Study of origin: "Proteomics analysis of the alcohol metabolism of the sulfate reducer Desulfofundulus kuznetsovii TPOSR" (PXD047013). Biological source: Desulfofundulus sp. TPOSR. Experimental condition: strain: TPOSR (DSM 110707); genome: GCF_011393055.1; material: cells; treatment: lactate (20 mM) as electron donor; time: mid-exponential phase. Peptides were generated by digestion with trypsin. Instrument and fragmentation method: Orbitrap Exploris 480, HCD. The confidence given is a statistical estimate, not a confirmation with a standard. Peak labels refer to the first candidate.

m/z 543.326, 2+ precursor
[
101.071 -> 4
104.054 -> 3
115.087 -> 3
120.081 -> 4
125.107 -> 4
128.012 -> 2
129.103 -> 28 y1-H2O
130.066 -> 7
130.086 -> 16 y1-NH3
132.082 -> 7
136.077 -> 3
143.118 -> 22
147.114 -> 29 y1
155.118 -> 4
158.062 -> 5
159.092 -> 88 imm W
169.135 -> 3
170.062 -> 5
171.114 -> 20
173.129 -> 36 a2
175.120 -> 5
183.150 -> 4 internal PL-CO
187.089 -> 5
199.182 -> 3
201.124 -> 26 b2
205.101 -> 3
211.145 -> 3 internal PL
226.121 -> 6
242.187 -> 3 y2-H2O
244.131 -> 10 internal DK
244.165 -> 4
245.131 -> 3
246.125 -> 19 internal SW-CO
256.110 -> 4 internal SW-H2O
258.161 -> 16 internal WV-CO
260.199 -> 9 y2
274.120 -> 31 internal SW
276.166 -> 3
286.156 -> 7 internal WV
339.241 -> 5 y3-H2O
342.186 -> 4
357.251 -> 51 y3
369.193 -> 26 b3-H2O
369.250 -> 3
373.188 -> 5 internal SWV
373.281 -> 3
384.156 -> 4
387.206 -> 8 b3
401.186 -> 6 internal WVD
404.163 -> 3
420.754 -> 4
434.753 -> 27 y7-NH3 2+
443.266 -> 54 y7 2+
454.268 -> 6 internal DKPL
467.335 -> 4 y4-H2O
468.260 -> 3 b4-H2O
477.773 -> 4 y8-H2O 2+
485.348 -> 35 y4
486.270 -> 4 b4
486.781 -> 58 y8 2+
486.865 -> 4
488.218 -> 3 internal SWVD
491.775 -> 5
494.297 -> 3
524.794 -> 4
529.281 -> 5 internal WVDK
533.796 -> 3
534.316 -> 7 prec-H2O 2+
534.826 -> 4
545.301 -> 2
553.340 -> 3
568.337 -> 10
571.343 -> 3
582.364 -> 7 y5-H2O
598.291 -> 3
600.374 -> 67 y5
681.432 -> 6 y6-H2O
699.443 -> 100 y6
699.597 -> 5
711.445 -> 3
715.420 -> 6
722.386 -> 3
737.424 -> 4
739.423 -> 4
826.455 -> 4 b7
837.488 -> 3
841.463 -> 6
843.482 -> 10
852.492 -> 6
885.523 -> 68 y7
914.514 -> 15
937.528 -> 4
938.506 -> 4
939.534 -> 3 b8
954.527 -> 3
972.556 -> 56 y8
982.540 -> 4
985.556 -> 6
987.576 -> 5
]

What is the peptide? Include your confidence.
LSWVDKPLK
ID confidence: 0.99

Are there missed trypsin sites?
Zero missed sites.